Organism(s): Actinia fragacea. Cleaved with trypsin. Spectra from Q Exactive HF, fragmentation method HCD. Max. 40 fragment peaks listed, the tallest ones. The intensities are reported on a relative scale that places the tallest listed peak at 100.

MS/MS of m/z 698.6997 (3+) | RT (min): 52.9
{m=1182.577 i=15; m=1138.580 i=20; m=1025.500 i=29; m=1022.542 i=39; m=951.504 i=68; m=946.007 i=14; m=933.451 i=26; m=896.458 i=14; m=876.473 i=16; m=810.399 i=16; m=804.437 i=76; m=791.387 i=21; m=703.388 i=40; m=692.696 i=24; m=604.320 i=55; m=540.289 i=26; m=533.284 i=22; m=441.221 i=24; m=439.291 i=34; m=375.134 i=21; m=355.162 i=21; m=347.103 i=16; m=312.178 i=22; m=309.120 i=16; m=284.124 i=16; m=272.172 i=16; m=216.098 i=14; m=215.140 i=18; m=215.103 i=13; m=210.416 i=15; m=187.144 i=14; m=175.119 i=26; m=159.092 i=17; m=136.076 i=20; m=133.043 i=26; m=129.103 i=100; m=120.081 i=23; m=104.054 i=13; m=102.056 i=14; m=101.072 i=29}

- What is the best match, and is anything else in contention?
  QSQEEILKIEENLVEHR
ID confidence: 99%

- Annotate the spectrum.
  * 101.07 = a1
* 102.06 = E immonium
* 175.12 = y1
* 216.10 = b2
* 312.18 = y2
* 441.22 = y3
* 540.29 = y4
* 692.70 = parent-H2O+++
* 810.40 = b7-H2O
* 896.46 = y7
* 1025.50 = y8
* 1138.58 = y9

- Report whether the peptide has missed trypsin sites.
  The chain stayed uncut after K8, which makes 1.

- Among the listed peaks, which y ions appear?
  y1, y2, y3, y4, y7, y8 and y9.